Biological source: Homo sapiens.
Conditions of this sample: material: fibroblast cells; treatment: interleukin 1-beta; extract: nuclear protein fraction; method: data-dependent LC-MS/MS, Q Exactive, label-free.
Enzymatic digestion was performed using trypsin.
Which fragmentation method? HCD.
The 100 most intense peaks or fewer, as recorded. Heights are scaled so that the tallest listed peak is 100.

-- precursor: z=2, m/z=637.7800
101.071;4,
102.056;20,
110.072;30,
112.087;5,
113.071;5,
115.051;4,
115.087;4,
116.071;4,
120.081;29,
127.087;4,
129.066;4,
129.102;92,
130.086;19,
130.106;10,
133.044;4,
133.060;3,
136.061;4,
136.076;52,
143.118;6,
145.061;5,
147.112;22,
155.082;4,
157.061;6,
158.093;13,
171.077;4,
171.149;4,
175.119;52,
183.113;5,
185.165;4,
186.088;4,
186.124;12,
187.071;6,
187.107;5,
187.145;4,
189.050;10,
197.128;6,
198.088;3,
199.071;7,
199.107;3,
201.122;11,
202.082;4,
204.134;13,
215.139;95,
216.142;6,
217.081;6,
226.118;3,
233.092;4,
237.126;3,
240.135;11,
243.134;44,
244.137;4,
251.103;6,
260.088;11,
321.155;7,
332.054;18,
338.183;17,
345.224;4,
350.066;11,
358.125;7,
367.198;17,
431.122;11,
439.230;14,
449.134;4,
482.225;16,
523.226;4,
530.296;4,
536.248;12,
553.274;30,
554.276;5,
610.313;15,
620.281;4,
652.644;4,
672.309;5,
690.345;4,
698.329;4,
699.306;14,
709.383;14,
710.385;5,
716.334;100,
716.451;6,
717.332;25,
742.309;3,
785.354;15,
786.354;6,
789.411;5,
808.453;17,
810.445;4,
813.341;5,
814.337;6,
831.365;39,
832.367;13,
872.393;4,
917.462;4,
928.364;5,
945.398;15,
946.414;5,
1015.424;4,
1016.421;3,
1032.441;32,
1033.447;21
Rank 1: LESNN(deam)YNTYR, very likely, 90%
Modifications: deamidation on N5 | Molecular formula: C54H79N15O21 | Calculated monoisotopic mass: 1273.5575 Da | Mass error: -9.4 ppm | Cleavages seen: 8 of 9 | Source protein: Fibroblast growth factor 2 (FGF2, P09038) | Protein positions: 240-249 | Neutral mass: 1273.545 Da
Fragment ions: 175.119 (y1), 338.183 (y2), 439.230 (y3), 553.274 (y4), 716.334 (y5), 831.365 (y6), 945.398 (y7), 1032.441 (y8), 243.134 (b2), 158.093 (y1-NH3), 321.155 (y2-NH3), 536.248 (y4-NH3), 698.329 (y5-H2O), 699.306 (y5-NH3), 814.337 (y6-NH3), 215.139 (a2), 199.071 (internal ES-H2O), 202.082 (internal SN), 217.081 (internal ES), 102.056 (imm. E), 112.087 (imm. R-NH3), 136.076 (imm. Y), 216.142 (a2 iso1), 244.137 (b2 iso1), 554.276 (y4 iso1), 717.332 (y5 iso1), 832.367 (y6 iso1), 1033.447 (y8 iso1)